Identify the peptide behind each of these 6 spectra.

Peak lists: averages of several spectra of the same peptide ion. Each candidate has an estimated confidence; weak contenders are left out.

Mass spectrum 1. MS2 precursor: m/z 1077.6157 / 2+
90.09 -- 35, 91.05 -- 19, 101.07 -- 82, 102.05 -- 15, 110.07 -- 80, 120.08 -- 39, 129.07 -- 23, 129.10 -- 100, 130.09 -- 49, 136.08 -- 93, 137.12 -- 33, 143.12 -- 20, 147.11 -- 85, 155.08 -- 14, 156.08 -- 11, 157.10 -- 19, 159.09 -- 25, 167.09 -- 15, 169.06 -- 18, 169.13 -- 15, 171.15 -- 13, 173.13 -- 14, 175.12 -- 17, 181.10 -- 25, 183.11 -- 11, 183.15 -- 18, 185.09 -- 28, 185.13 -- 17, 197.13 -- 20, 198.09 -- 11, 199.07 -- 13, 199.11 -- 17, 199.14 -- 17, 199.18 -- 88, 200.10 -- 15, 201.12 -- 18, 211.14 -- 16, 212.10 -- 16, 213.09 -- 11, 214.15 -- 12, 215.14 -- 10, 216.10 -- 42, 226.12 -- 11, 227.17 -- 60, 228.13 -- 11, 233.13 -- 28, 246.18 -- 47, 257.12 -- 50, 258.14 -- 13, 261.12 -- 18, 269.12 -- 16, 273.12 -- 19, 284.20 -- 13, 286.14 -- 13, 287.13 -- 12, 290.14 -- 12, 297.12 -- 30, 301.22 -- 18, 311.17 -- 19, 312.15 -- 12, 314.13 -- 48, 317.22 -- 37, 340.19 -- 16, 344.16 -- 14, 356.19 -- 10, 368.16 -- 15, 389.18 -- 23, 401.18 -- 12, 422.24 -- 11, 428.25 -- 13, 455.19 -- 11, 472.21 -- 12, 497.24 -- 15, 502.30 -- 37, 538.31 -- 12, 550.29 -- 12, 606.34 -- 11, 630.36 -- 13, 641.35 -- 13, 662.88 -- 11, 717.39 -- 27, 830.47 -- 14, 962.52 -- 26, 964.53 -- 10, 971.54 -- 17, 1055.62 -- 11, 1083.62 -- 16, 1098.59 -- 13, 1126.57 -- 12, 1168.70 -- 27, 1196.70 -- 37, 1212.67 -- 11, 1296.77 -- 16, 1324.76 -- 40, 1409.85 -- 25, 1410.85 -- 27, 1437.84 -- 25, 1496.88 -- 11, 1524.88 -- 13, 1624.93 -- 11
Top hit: LLGQTSVDRLLQLSQGQAVK (0.99)
Assignments:
- 147.11: y1
- 246.18: y2
- 317.22: y3
- 502.30: y5
- 630.36: y6
- 717.39: y7
- 830.47: y8
- 964.53: y18²⁺
- 227.17: b2
- 284.20: b3
- 1083.62: b10
- 1196.70: b11
- 1324.76: b12
- 662.88: b12²⁺
- 1437.84: b13
- 1524.88: b14
- 129.10: y1-H2O
- 130.09: y1-NH3
- 428.25: y4-NH3
- 199.18: a2
- 1055.62: a10
- 1168.70: a11
- 1296.77: a12
- 1409.85: a13
- 1496.88: a14
- 257.12: internal-GQA
- 269.12: internal-GQT-H2O
- 273.12: internal-SQG
- 287.13: internal-GQT
- 356.19: internal-GQAV
- 401.18: internal-SQGQ
- 101.07: imm(Q)
- 1410.85: a13 13C

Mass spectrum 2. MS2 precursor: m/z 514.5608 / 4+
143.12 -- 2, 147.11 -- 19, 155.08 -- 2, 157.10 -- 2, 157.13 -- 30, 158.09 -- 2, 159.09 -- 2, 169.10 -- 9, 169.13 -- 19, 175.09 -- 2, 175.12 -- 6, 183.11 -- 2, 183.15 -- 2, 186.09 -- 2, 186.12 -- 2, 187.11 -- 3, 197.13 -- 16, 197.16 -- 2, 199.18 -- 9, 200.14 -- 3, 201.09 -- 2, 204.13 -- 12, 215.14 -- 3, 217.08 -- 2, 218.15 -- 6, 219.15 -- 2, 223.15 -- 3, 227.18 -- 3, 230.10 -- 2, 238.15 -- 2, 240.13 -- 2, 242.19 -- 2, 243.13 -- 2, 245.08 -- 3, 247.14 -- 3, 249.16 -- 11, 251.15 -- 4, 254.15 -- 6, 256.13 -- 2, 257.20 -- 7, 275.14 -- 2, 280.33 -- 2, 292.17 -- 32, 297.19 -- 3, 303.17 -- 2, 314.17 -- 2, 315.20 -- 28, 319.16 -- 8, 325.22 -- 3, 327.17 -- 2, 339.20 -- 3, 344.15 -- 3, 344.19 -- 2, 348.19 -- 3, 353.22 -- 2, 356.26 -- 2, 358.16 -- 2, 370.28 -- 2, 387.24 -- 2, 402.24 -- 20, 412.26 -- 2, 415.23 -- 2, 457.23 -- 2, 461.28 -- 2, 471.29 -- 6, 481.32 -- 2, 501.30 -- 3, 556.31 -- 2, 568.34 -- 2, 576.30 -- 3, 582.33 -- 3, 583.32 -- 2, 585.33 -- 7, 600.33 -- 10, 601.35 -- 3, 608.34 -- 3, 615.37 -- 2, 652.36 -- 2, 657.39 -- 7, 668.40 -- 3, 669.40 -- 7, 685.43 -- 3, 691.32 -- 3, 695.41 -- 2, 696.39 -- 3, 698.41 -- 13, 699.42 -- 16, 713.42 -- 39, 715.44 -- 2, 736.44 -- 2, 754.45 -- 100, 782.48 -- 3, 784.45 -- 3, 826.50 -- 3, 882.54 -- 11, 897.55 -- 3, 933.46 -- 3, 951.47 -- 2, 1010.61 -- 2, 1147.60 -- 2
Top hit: KKVDELLALYKPGVVSPAK (0.99)
Assignments:
- 147.11: y1
- 218.15: y2
- 315.20: y3
- 402.24: y4
- 501.30: y5
- 657.39: y7
- 754.45: y8
- 882.54: y9
- 615.37: y12²⁺
- 257.20: b2
- 356.26: b3
- 471.29: b4
- 600.33: b5
- 713.42: b6
- 826.50: b7
- 897.55: b8
- 200.14: y2-H2O
- 297.19: y3-H2O
- 736.44: y8-H2O
- 784.45: y15-NH3²⁺
- 582.33: b5-H2O
- 695.41: b6-H2O
- 696.39: b6-NH3
- 685.43: a6
- 155.08: internal-PG
- 157.10: internal-GV
- 169.10: internal-PA
- 187.11: internal-VS
- 199.18: internal-LL-CO
- 215.14: internal-EL-CO
- 217.08: internal-DE-CO
- 227.18: internal-LL
- 243.13: internal-EL
- 245.08: internal-DE
- 254.15: internal-PGV
- 256.13: internal-SPA
- 292.17: internal-YK
- 344.15: internal-VDE
- 348.19: internal-ALY
- 353.22: internal-PGVV
- 358.16: internal-DEL
- 457.23: internal-VDEL
- 461.28: internal-LALY
- 219.15: y2 13C
- 583.32: b5-H2O 13C

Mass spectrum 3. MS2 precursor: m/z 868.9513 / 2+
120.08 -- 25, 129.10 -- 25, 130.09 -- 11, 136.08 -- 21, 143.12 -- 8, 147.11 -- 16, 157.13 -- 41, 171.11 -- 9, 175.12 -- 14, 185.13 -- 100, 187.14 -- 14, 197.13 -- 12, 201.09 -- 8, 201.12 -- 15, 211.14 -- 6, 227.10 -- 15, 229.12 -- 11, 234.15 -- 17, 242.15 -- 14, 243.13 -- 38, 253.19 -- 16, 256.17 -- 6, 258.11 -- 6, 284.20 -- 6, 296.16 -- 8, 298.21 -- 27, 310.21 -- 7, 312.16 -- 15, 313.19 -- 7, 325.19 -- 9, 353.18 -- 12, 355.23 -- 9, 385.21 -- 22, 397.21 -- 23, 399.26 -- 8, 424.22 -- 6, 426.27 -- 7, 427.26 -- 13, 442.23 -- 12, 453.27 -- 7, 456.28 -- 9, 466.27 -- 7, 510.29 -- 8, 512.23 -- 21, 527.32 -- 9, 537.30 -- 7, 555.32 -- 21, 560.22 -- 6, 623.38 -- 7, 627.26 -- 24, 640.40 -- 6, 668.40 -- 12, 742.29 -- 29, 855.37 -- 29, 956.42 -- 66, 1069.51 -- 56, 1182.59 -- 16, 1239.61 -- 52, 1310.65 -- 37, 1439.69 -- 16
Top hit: LALEAGLLTLDDDYSK (0.99)
Assignments:
- 147.11: y1
- 234.15: y2
- 397.21: y3
- 512.23: y4
- 627.26: y5
- 742.29: y6
- 855.37: y7
- 956.42: y8
- 1069.51: y9
- 1182.59: y10
- 1239.61: y11
- 1310.65: y12
- 1439.69: y13
- 185.13: b2
- 298.21: b3
- 427.26: b4
- 555.32: b6
- 668.40: b7
- 129.10: y1-H2O
- 130.09: y1-NH3
- 537.30: b6-H2O
- 157.13: a2
- 399.26: a4
- 527.32: a6
- 640.40: a7
- 143.12: internal-GL-CO
- 171.11: internal-GL
- 201.09: internal-EA
- 201.12: internal-LD-CO
- 229.12: internal-LD
- 242.15: internal-AGL
- 243.13: internal-LE
- 258.11: internal-EAG
- 284.20: internal-GLL
- 355.23: internal-AGLL
- 385.21: internal-ALEA
- 136.08: imm(Y)

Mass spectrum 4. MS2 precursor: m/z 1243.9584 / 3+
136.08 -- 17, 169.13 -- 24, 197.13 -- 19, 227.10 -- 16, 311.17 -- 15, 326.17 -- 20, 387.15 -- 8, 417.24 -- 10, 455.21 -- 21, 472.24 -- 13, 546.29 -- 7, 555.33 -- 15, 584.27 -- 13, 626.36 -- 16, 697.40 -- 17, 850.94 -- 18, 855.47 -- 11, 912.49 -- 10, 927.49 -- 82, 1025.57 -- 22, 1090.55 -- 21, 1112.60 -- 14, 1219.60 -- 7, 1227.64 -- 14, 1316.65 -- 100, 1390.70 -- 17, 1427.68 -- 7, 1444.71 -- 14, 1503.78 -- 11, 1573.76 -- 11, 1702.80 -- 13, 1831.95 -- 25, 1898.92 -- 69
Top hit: KGGVNVAAGTGISN[+0.9840]YINTIPVEEQPEYPGNLELER (0.98)
Assignments:
- 417.24: y3
- 546.29: y4
- 927.49: y8
- 1090.55: y9
- 1219.60: y10
- 1316.65: y11
- 1444.71: y12
- 1573.76: y13
- 1702.80: y14
- 1898.92: y16
- 555.33: b6
- 626.36: b7
- 697.40: b8
- 855.47: b10
- 912.49: b11
- 1025.57: b12
- 1112.60: b13
- 1227.64: b14
- 1390.70: b15
- 1503.78: b16
- 1831.95: b19
- 1427.68: y12-NH3
- 850.94: b18-H2O²⁺
- 169.13: internal-PV-CO
- 197.13: internal-PV
- 227.10: internal-PE
- 326.17: internal-PVE
- 387.15: internal-EEQ
- 455.21: internal-PVEE
- 136.08: imm(Y)

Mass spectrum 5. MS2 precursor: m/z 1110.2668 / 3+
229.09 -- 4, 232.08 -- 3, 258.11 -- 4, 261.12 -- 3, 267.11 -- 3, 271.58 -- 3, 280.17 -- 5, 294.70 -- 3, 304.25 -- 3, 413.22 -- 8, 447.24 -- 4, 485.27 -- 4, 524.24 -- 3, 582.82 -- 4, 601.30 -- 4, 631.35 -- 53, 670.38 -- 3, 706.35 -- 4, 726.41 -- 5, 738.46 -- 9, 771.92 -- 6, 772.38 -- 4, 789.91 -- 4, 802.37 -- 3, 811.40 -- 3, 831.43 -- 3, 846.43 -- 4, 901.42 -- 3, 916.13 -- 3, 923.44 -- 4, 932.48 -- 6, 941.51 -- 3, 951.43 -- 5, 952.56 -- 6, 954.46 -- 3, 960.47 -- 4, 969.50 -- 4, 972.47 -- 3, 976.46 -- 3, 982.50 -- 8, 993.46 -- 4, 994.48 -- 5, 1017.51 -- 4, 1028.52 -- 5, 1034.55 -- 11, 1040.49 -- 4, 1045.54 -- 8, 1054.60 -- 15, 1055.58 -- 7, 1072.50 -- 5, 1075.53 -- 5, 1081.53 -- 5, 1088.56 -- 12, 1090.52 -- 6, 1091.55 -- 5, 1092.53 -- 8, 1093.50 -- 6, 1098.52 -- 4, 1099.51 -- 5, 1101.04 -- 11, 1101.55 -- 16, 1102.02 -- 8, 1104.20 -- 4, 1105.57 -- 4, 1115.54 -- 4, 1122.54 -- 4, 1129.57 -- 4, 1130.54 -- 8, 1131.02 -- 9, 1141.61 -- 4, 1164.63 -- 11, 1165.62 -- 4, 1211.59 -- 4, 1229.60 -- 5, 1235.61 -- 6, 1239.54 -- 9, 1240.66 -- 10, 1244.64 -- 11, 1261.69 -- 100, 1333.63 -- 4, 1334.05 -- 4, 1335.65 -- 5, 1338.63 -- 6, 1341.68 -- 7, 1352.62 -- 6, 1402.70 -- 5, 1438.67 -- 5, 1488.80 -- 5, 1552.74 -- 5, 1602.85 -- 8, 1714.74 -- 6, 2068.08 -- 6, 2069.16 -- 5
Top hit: KIQDAGLSQISVTNSAINNLPPDVDLVITHR (0.90)
Assignments:
- 413.22: y3
- 738.46: y6
- 952.56: y8
- 1164.63: y10
- 582.82: y10²⁺
- 1261.69: y11
- 631.35: y11²⁺
- 1488.80: y13
- 1602.85: y14
- 485.27: b4
- 726.41: b7
- 941.51: b9
- 1054.60: b10
- 1141.61: b11
- 1240.66: b12
- 771.92: b15²⁺
- 2068.08: b20
- 1034.55: b20²⁺
- 1244.64: y11-NH3
- 1129.57: y21-NH3²⁺
- 969.50: b19-NH3²⁺
- 229.09: internal-NN
- 524.24: internal-PPDVD

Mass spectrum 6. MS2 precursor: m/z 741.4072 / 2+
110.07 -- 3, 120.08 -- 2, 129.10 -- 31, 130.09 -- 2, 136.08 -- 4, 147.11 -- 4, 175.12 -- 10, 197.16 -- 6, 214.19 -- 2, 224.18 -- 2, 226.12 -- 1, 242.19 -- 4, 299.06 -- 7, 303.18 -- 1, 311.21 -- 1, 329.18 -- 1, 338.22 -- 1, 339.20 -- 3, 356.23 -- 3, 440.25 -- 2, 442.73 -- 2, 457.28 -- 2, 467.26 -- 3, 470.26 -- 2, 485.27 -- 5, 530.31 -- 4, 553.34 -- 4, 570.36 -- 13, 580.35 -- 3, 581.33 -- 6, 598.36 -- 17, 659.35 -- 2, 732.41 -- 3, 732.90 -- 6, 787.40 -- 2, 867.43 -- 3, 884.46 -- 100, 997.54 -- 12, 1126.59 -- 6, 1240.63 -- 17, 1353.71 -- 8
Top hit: KLNEIPQENIQR (0.99)
Assignments:
- 175.12: y1
- 303.18: y2
- 530.31: y4
- 659.35: y5
- 787.40: y6
- 884.46: y7
- 442.73: y7²⁺
- 997.54: y8
- 1126.59: y9
- 1240.63: y10
- 1353.71: y11
- 242.19: b2
- 356.23: b3
- 485.27: b4
- 598.36: b5
- 867.43: y7-NH3
- 224.18: b2-H2O
- 338.22: b3-H2O
- 339.20: b3-NH3
- 467.26: b4-H2O
- 580.35: b5-H2O
- 581.33: b5-NH3
- 214.19: a2
- 457.28: a4
- 570.36: a5
- 732.41: precursor-H2O²⁺
- 732.90: precursor-NH3²⁺
- 226.12: internal-PQ
- 470.26: internal-LNEI

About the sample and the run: Biological source: Escherichia coli. The spectra were recorded with HCD fragmentation.